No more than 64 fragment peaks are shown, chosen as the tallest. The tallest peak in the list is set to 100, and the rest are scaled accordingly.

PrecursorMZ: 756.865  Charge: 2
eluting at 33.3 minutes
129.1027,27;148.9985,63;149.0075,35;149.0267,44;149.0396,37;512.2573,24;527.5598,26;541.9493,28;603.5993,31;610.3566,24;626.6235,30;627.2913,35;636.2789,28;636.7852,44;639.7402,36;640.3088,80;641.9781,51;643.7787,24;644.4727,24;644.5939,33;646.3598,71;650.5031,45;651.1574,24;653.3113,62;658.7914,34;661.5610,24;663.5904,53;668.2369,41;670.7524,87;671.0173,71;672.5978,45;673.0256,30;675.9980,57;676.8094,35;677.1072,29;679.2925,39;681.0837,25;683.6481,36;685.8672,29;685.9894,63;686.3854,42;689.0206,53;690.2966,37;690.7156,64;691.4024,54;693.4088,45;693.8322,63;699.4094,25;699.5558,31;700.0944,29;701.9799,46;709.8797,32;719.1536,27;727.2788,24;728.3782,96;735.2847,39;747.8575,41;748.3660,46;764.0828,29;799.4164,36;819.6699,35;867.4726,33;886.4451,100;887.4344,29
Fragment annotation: 728.3782 -> y6, 799.4164 -> y7 +A, 886.4451 -> y8 +S, 512.2573 -> y9++ +H, 636.2789 -> y11++ +C(cm)S, 627.2913 -> b5, 747.8575 -> parent-H2O++, 748.3660 -> parent-NH3++
Likeliest peptide: KIC(cm)SHSAPEQQAR
Estimated probability: 90%
Calculated monoisotopic mass: 1511.7151 Da; Share of listed intensity explained: 15%; Bond coverage: 5 of 12; Protein: Surfeit locus protein 6 (SURF6, O75683); Observed mass: 1511.715 Da; Order taken from the database: K1-I2, C3-S4, P8-R13

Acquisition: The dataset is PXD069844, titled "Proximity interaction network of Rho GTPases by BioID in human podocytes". Organism(s): Homo sapiens. Experimental condition: material: immortalized podocytes, streptavidin pulldown; treatment: BioID bait Rac1; genotype: wild type. The proteins had been digested by trypsin. Instrument = Orbitrap Fusion.